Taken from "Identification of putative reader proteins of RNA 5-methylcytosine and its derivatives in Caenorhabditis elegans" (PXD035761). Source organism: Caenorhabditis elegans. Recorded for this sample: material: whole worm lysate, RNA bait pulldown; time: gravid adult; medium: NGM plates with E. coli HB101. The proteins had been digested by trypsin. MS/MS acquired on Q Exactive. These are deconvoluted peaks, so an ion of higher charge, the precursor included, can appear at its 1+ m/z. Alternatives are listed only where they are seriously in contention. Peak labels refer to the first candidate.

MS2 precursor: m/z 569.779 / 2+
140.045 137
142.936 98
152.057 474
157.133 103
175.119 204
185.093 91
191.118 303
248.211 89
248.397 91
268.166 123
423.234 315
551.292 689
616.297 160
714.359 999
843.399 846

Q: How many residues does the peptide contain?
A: Length: 9 residues.

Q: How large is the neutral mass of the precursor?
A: It comes to 1137.543 Da, via (m/z − 1.00728) × 2.

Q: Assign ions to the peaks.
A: y1 175.119, y3 423.234, y4 551.292, y5 714.359, y6 843.399, a3 268.166

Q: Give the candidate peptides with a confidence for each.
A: [-17.0265]-QAIEYQTFR
Confidence: 99%
Other contenders: -

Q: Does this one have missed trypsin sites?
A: There are none.